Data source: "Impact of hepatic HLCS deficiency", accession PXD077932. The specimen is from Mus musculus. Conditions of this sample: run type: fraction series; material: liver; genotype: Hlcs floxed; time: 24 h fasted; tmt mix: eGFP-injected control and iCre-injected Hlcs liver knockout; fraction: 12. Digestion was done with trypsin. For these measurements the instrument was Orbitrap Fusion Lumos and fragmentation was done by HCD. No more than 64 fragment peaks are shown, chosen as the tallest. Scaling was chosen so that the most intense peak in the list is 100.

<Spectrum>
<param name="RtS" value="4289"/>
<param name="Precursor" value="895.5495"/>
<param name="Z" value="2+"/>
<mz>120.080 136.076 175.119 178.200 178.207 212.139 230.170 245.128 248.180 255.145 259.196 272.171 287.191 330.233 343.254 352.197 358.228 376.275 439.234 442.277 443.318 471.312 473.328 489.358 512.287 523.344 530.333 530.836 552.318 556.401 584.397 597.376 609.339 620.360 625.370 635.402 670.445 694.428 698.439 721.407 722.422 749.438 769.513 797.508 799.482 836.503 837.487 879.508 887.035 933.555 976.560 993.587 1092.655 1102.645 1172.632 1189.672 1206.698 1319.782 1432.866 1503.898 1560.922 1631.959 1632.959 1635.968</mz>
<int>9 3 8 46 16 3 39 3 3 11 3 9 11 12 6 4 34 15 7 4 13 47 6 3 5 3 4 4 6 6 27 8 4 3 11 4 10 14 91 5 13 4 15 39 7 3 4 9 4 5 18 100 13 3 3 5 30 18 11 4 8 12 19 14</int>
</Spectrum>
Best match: (+229.16)-GALINVPPPFLGLPR [high]
Chemical formula: C83[13C]4H141N20[15N]O19; Calculated monoisotopic mass: 1789.0817 Da; Mass error: +1.5 ppm; Explained intensity: 73%; Backbone bonds with an ion: 10 of 14; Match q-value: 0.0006; Taxon: Mus musculus; Neutral mass: 1789.084 Da; Order taken from the database: P9-L11, G12-L13
Ion assignments: 120.080 is Imm-F | 175.119 is y1 | 230.170 is cleaved tag | 245.128 is int. PF | 255.145 is y2-NH3 | 259.196 is a1 | 272.171 is y2 | 287.191 is b1 | 330.233 is a2 | 358.228 is b2 | 439.234 is int. PPPF | 442.277 is y4 | 443.318 is a3 | 471.312 is b3 | 512.287 is int. PPFLG | 552.318 is int. PPPFL | 556.401 is a4 | 584.397 is b4 | 609.339 is int. PPPFLG | 625.370 is int. PPFLGL | 670.445 is a5 | 698.439 is b5 | 769.513 is a6 | 797.508 is b6 | 799.482 is y7 | 879.508 is y8-NH3 | 887.035 is precursor-NH3 2+ | 976.560 is y9-NH3 | 993.587 is y9 | 1092.655 is y10 | 1189.672 is y11-NH3 | 1206.698 is y11 | 1319.782 is y12 | 1432.866 is y13 | 1503.898 is y14